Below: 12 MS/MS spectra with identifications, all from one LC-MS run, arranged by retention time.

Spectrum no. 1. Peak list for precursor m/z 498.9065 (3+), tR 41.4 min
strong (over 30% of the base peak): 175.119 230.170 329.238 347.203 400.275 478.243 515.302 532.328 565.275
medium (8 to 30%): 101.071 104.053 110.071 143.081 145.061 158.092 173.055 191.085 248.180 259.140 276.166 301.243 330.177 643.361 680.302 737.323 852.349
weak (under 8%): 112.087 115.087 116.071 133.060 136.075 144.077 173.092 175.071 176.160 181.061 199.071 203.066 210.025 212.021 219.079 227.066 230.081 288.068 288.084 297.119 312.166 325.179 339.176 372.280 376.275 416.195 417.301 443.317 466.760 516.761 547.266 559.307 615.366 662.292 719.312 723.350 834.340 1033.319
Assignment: (tmt)-VADQDGDSMATR
Confidence: 99%
Other contenders: n/a
Interpreted peaks: 175.12 y1; 276.17 y2; 347.20 y3; 478.24 y4; 565.28 y5; 680.30 y6; 737.32 y7; 852.35 y8; 329.24 b1; 400.28 b2; 515.30 b3; 643.36 b4; 158.09 y1-NH3; 259.14 y2-NH3; 330.18 y3-NH3; 547.27 y5-H2O; 662.29 y6-H2O; 719.31 y7-H2O; 834.34 y8-H2O; 301.24 a1; 372.28 a2; 615.37 a4; 145.06 int. DG-CO; 173.06 int. DG; 173.09 int. AT; 175.07 int. DS-CO; 191.09 int. SM-CO; 203.07 int. DS; 219.08 int. SM; 288.08 int. DGD; 101.07 imm(Q); 104.05 imm(M); 112.09 imm(R-NH3); 230.17 whole tag

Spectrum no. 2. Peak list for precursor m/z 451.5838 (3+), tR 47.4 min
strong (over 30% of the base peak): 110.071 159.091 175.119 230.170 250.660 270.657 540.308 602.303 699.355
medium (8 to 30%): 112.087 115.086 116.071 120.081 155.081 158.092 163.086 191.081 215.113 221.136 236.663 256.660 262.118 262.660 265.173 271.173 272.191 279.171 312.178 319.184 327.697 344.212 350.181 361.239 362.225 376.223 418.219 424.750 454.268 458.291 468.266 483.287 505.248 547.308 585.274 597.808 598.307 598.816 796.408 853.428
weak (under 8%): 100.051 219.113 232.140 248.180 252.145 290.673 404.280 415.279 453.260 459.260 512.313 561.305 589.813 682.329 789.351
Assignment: (tmt)-NRGPPPSWGR
Confidence: 99%
Other contenders: n/a
Interpreted peaks: 175.12 y1; 232.14 y2; 418.22 y3; 505.25 y4; 602.30 y5; 699.36 y6; 350.18 y6²⁺; 796.41 y7; 853.43 y8; 344.21 b1; 250.66 b2²⁺; 279.17 b3²⁺; 327.70 b4²⁺; 376.22 b5²⁺; 424.75 b6²⁺; 468.27 b7²⁺; 561.31 b8²⁺; 589.81 b9²⁺; 158.09 y1-NH3; 215.11 y2-NH3; 585.27 y5-NH3; 682.33 y6-NH3; 483.29 b2-NH3; 540.31 b3-NH3; 270.66 b3-NH3²⁺; 319.18 b4-NH3²⁺; 459.26 b7-H2O²⁺; 155.08 int. GP; 112.09 imm(R-NH3); 159.09 imm(W); 230.17 whole tag

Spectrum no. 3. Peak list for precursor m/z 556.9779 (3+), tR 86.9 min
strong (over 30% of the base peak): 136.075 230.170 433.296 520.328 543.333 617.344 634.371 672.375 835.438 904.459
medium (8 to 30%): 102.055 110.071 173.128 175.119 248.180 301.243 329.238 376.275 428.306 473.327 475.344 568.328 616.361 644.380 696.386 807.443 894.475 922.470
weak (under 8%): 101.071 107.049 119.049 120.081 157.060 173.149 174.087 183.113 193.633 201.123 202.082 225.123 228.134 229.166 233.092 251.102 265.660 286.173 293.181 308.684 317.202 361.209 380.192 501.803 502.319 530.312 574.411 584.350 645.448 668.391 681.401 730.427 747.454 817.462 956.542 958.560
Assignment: (tmt)-VVDEYSLNSGK(tmt)
Confidence: 99%
Other contenders: n/a
Interpreted peaks: 376.28 y1; 433.30 y2; 520.33 y3; 634.37 y4; 747.45 y5; 329.24 b1; 428.31 b2; 543.33 b3; 672.38 b4; 835.44 b5; 922.47 b6; 502.32 y3-H2O; 616.36 y4-H2O; 617.34 y4-NH3; 308.68 y4-H2O²⁺; 730.43 y5-NH3; 817.46 y6-NH3; 904.46 b6-H2O; 301.24 a1; 644.38 a4; 807.44 a5; 894.48 a6; 173.13 int. SL-CO; 174.09 int. NS-CO; 183.11 int. SL-H2O; 201.12 int. SL; 202.08 int. NS; 228.13 int. LN; 233.09 int. YS-H2O; 251.10 int. YS; 102.06 imm(E); 136.08 imm(Y); 230.17 whole tag

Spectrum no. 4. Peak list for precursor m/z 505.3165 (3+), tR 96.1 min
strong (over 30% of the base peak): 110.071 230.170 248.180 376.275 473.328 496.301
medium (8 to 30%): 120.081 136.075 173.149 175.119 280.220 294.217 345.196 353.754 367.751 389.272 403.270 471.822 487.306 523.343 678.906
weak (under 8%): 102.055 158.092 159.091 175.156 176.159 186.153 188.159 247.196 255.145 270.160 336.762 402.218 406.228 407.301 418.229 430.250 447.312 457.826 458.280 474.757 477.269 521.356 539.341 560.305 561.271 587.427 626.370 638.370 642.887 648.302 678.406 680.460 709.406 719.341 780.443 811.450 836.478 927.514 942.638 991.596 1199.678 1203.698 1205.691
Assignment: (tmt)-K(tmt)FAADFK(tmt)
Confidence: 99%
Other contenders: n/a
Interpreted peaks: 376.28 y1; 523.34 y2; 638.37 y3; 709.41 y4; 780.44 y5; 927.51 y6; 587.43 b1; 294.22 b1²⁺; 367.75 b2²⁺; 403.27 b3²⁺; 991.60 b5; 496.30 b5²⁺; 120.08 imm(F); 230.17 whole tag

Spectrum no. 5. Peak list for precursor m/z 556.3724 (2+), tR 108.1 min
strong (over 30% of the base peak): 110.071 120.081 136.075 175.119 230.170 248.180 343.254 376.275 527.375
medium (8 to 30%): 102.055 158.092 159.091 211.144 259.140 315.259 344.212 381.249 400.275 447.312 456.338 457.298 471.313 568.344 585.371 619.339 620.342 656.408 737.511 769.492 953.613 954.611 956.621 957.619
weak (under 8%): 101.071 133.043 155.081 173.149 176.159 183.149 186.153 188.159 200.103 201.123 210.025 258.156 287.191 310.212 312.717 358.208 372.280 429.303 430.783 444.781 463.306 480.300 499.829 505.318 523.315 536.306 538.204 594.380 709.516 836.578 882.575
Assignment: (tmt)-IIAPLVTR
Confidence: 99%
Other contenders: n/a
Interpreted peaks: 175.12 y1; 585.37 y5; 656.41 y6; 769.49 y7; 343.25 b1; 456.34 b2; 527.38 b3; 737.51 b5; 836.58 b6; 158.09 y1-NH3; 258.16 y2-H2O; 259.14 y2-NH3; 358.21 y3-NH3; 568.34 y5-NH3; 315.26 a1; 709.52 a5; 310.21 int. PLV; 381.25 int. APLV; 230.17 whole tag

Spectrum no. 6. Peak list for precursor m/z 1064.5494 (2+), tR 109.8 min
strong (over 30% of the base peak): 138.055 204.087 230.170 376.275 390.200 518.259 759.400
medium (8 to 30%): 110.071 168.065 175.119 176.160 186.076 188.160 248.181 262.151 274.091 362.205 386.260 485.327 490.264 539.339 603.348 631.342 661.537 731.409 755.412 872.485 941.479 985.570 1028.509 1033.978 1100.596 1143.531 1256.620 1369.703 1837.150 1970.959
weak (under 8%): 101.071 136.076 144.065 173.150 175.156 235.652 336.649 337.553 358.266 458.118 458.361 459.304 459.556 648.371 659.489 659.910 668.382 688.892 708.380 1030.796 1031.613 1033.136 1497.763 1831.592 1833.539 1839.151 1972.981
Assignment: (tmt)-C(cam)QLQLLDSGESEYK(tmt)
Confidence: 99%
Other contenders: n/a
Interpreted peaks: 376.28 y1; 539.34 y2; 668.38 y3; 755.41 y4; 941.48 y6; 1028.51 y7; 1143.53 y8; 1256.62 y9; 1369.70 y10; 1497.76 y11; 390.20 b1; 518.26 b2; 631.34 b3; 759.40 b4; 872.49 b5; 985.57 b6; 1100.60 b7; 358.27 y1-H2O; 362.21 a1; 490.26 a2; 603.35 a3; 731.41 a4; 101.07 imm(Q); 136.08 imm(Y); 230.17 whole tag

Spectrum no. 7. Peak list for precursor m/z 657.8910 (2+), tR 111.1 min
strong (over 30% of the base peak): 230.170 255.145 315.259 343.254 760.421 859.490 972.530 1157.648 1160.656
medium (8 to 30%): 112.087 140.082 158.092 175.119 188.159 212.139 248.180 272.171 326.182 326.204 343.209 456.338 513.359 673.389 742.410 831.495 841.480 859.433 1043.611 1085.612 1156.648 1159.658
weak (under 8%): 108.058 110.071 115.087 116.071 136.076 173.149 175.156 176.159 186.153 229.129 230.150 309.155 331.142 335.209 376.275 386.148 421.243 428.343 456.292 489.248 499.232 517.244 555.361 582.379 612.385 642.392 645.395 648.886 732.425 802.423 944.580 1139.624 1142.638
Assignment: (tmt)-LLGC(cam)SVLAPR
Confidence: 99%
Other contenders: n/a
Interpreted peaks: 175.12 y1; 272.17 y2; 343.21 y3; 456.29 y4; 555.36 y5; 642.39 y6; 802.42 y7; 972.53 y9; 343.25 b1; 456.34 b2; 513.36 b3; 673.39 b4; 760.42 b5; 859.49 b6; 1043.61 b8; 158.09 y1-NH3; 255.15 y2-NH3; 326.18 y3-NH3; 742.41 b5-H2O; 841.48 b6-H2O; 315.26 a1; 428.34 a2; 645.40 a4; 732.43 a5; 831.50 a6; 648.89 precursor-H2O²⁺; 331.14 int. LGC(cam); 112.09 imm(R-NH3); 230.17 whole tag

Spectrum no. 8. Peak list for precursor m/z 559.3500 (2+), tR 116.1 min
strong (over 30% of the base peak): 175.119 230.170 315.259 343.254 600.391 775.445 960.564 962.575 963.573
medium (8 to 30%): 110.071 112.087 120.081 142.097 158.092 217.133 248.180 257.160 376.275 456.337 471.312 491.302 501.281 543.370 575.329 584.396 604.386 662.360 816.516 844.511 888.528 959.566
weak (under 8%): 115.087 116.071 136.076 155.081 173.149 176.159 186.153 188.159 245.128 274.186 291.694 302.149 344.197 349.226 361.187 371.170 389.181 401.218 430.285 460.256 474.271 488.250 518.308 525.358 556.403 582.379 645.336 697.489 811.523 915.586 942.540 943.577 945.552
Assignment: (tmt)-ILSGPFVR
Confidence: 99%
Other contenders: n/a
Interpreted peaks: 175.12 y1; 274.19 y2; 518.31 y4; 575.33 y5; 662.36 y6; 775.45 y7; 343.25 b1; 456.34 b2; 543.37 b3; 600.39 b4; 844.51 b6; 943.58 b7; 158.09 y1-NH3; 257.16 y2-NH3; 501.28 y4-NH3; 645.34 y6-NH3; 525.36 b3-H2O; 582.38 b4-H2O; 315.26 a1; 816.52 a6; 915.59 a7; 155.08 int. GP; 217.13 int. PF-CO; 245.13 int. PF; 302.15 int. GPF; 344.20 int. PFV; 389.18 int. SGPF; 401.22 int. GPFV; 112.09 imm(R-NH3); 120.08 imm(F); 230.17 whole tag

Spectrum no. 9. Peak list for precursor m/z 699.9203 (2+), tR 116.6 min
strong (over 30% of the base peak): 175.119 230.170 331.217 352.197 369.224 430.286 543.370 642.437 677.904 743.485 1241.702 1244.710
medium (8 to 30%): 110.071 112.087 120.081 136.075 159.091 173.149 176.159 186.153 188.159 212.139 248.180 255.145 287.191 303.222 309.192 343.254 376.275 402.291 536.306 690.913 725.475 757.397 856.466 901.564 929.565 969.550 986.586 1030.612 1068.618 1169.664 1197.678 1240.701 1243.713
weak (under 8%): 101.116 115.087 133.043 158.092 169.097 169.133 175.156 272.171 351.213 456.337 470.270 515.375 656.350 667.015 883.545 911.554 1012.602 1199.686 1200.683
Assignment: (tmt)-TVLVTWTPPR
Confidence: 99%
Other contenders: n/a
Interpreted peaks: 175.12 y1; 272.17 y2; 369.22 y3; 470.27 y4; 656.35 y5; 757.40 y6; 856.47 y7; 969.55 y8; 1068.62 y9; 331.22 b1; 430.29 b2; 543.37 b3; 642.44 b4; 743.49 b5; 929.57 b6; 1030.61 b7; 158.09 y1-NH3; 255.15 y2-NH3; 351.21 y3-H2O; 352.20 y3-NH3; 725.48 b5-H2O; 911.55 b6-H2O; 1012.60 b7-H2O; 303.22 a1; 402.29 a2; 515.38 a3; 901.56 a6; 690.91 precursor-H2O²⁺; 112.09 imm(R-NH3); 159.09 imm(W); 230.17 whole tag

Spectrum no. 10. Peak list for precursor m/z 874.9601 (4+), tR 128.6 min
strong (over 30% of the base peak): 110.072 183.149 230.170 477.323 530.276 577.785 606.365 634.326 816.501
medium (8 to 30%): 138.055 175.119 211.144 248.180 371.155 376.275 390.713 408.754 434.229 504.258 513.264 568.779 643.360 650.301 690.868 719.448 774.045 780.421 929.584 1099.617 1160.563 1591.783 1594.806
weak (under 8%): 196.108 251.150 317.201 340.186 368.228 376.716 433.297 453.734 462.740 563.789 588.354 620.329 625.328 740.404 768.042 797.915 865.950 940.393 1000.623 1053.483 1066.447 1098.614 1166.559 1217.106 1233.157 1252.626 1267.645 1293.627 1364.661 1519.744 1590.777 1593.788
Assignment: (tmt)-NADLHSGTELIVDNSM(ox)APASDLALPLETK(tmt)
Confidence: 99%
Other contenders: n/a
Interpreted peaks: 376.28 y1; 477.32 y2; 606.37 y3; 719.45 y4; 816.50 y5; 408.75 y5²⁺; 929.58 y6; 1000.62 y7; 530.28 b3; 643.36 b4; 780.42 b5; 390.71 b5²⁺; 434.23 b6²⁺; 462.74 b7²⁺; 513.26 b8²⁺; 577.79 b9²⁺; 1267.65 b10; 634.33 b10²⁺; 690.87 b11²⁺; 740.40 b12²⁺; 797.92 b13²⁺; 588.35 y3-H2O; 453.73 b7-H2O²⁺; 504.26 b8-H2O²⁺; 568.78 b9-H2O²⁺; 183.15 int. LP-CO; 211.14 int. LP; 251.15 int. LH; 340.19 int. PLE; 371.16 int. PASD; 110.07 imm(H); 230.17 whole tag

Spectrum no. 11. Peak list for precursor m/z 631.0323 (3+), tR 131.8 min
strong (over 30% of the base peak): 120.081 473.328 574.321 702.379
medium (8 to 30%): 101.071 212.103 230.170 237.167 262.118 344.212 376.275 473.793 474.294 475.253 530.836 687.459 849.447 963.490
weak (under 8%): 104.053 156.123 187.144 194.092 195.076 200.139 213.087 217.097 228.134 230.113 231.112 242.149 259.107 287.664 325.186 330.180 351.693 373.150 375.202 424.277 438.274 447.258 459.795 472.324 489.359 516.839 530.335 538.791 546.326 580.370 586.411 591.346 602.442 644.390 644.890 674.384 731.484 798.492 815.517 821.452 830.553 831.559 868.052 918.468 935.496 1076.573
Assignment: (tmt)-NMVQFNLQTLPK(tmt)
Confidence: 99%
Other contenders: n/a
Interpreted peaks: 376.28 y1; 473.33 y2; 237.17 y2²⁺; 586.41 y3; 687.46 y4; 815.52 y5; 344.21 b1; 475.25 b2; 574.32 b3; 702.38 b4; 849.45 b5; 963.49 b6; 1076.57 b7; 798.49 y5-NH3; 447.26 a2; 546.33 a3; 674.38 a4; 821.45 a5; 935.50 a6; 200.14 int. VQ-CO; 212.10 int. QT-H2O; 228.13 int. VQ; 230.11 int. QT; 242.15 int. LQ; 262.12 int. FN; 375.20 int. VQF; 101.07 imm(Q); 104.05 imm(M); 120.08 imm(F); 230.17 whole tag

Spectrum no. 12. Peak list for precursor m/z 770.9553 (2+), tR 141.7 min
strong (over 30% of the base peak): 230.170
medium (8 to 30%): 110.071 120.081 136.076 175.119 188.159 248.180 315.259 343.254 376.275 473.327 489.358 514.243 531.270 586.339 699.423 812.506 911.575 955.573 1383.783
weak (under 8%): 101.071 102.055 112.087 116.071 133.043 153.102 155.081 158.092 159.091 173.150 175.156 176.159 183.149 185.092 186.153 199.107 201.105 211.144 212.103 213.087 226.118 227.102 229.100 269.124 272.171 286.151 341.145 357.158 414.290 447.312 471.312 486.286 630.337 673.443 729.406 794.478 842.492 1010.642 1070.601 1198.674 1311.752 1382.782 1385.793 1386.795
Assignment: (tmt)-LQDLLVVPMQR
Confidence: 99%
Other contenders: n/a
Interpreted peaks: 175.12 y1; 531.27 y4; 630.34 y5; 729.41 y6; 842.49 y7; 955.57 y8; 1070.60 y9; 343.25 b1; 471.31 b2; 586.34 b3; 699.42 b4; 812.51 b5; 911.58 b6; 1010.64 b7; 158.09 y1-NH3; 286.15 y2-NH3; 514.24 y4-NH3; 315.26 a1; 357.16 int. PMQ; 101.07 imm(Q); 112.09 imm(R-NH3); 230.17 whole tag

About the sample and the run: The sample was sourced from Mus musculus. Sample details: material: primary lung fibroblasts; tmt channels: control, hypoosmotic, hyperosmotic, low temperature, high temperature (duplicates) mixed in one run. Digestion enzyme: trypsin. Fragmentation by HCD; spectra measured on Q Exactive.